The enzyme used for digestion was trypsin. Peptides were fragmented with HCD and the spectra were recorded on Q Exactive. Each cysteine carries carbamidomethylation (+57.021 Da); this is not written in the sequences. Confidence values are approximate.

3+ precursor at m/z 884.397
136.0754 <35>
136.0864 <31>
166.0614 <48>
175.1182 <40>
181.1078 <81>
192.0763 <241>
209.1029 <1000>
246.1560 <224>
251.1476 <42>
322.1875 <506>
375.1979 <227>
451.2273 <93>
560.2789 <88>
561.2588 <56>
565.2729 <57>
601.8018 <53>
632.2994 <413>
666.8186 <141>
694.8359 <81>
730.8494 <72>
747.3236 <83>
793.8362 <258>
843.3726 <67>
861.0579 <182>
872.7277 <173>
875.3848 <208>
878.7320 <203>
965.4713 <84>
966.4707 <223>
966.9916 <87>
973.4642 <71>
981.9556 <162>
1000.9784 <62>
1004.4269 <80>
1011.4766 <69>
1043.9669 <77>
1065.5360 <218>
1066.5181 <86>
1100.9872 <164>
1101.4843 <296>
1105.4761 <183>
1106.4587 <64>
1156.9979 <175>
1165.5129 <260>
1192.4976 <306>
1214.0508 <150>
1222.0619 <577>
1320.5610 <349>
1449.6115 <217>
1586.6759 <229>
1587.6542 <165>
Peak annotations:
175.1182 → y1
246.1560 → y2
375.1979 → y3
561.2588 → y5
632.2994 → y6
747.3236 → y7
875.3848 → y8
1004.4269 → y9
1105.4761 → y10
1192.4976 → y11
1320.5610 → y13
1449.6115 → y14
1586.6759 → y15
793.8362 → y15++
843.3726 → y16++
1043.9669 → y21++
1100.9872 → y22++
1165.5129 → y23++
1222.0619 → y24++
209.1029 → b2
322.1875 → b3
451.2273 → b4
565.2729 → b5
966.4707 → b10
1065.5360 → b11
601.8018 → b12++
694.8359 → b14++
1156.9979 → y23-NH3++
181.1078 → a2
878.7320 → prec-NH3+++
251.1476 → HL internal
1101.4843 → y22++ 13C
ID: AHLENSGGSLVHEGASTEQDAAN[Deamidated]EAR (very likely)
Matched intensity: 78%
Bond coverage: 19 of 25